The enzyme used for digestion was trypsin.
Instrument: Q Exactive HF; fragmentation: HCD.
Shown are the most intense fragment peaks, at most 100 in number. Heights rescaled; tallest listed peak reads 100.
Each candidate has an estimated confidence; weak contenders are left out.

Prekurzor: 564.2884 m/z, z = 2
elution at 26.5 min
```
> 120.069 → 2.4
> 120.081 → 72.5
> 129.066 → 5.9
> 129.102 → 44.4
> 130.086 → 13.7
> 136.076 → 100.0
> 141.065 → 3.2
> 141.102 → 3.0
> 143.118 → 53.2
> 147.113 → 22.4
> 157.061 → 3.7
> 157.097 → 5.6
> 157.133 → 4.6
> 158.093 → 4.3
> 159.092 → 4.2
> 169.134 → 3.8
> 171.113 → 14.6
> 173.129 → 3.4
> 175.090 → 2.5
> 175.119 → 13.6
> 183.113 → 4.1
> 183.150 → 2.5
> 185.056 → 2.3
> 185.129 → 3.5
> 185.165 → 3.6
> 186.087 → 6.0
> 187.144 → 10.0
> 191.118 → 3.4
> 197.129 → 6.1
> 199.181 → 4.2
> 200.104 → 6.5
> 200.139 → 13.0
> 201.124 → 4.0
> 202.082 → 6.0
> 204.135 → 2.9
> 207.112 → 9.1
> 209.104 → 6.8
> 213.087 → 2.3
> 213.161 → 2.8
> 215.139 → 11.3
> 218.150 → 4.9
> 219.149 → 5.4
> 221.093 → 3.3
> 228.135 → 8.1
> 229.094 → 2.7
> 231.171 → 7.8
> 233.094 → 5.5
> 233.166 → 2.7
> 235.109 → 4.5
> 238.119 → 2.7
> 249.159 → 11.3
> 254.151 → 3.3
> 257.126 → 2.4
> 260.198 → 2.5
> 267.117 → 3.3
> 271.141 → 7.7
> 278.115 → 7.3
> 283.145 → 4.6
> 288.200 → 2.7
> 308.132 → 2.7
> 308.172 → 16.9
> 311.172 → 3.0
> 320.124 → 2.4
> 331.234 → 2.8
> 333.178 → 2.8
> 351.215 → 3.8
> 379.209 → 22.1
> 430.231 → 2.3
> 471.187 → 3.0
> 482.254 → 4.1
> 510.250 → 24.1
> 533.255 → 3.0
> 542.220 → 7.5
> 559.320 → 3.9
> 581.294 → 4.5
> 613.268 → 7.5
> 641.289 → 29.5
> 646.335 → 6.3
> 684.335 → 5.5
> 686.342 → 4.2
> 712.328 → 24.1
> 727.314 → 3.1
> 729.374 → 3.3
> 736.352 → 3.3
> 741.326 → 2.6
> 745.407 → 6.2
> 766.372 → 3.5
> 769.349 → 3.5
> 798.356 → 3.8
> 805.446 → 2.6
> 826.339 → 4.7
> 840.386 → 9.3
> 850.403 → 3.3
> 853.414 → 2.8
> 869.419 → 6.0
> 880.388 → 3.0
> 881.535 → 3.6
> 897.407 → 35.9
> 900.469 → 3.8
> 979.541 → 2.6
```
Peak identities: 231.17 is y2, 171.11 is b2, 308.17 is b3, 379.21 is b4, 510.25 is b5, 641.29 is b6, 712.33 is b7, 840.39 is b8, 897.41 is b9, 213.16 is y2-18, 880.39 is b9-17, 143.12 is a2, 351.22 is a4, 482.25 is a5, 684.34 is a7, 257.13 is internal AQG, 471.19 is internal HAMM
First choice: VAHAMMAQGIV (0.99)
Modifications: none; Formula: C48H82N14O13S2; Mass error: -0.4 ppm; Intensity explained: 30%; Bonds covered: 8 of 10; Neutral mass: 1126.562 Da; Stretches of unproven order: V1-A2, I10-V11